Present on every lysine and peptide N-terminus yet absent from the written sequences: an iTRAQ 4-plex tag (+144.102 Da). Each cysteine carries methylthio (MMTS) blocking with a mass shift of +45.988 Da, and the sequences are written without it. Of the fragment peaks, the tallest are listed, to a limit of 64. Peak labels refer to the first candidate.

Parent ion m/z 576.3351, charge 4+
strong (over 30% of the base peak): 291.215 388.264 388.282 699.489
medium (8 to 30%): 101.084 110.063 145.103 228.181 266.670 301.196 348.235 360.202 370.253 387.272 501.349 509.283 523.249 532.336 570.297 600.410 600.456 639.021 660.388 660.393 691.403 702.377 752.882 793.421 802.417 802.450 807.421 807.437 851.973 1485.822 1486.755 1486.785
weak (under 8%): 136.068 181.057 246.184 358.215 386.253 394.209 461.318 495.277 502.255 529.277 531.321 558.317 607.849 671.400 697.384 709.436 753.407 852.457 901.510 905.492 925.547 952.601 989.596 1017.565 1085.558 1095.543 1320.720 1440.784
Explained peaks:
- y1, 291.215
- y2, 388.264
- y3, 501.349
- y4, 600.410
- y5, 699.489
- b2, 532.336
- b2^2+, 266.670
- b3, 660.393
- b4, 807.421
- b6, 1017.565
- b6^2+, 509.283
- b11^2+, 752.882
- b12^2+, 802.417
- y2-H2O, 370.253
- y12-NH3^2+, 691.403
- b11-H2O, 1486.755
- b12-H2O^2+, 793.421
Candidate: KDQM[Oxidation]PLSQGNTVVVIPK
Probability: 99%
Elemental formula: C93[13C]9H176N25[15N]3O29S; Monoisotopic mass: 2301.3092 Da; Precursor mass error: +0.9 ppm; Explained intensity: 42%; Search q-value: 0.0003

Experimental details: The sample derives from Arabidopsis thaliana. The study searched for proteins downstream of the ubiquitin-conjugating enzyme PHO2 in Arabidopsis roots. It used iTRAQ-labelled quantitative membrane proteomics, comparing wild type and the pho2 mutant under two phosphate growth conditions, with SCX-fractionated replicate sets. Peptides were generated by digestion with trypsin. The experiment used TripleTOF 5600 as its mass spectrometer.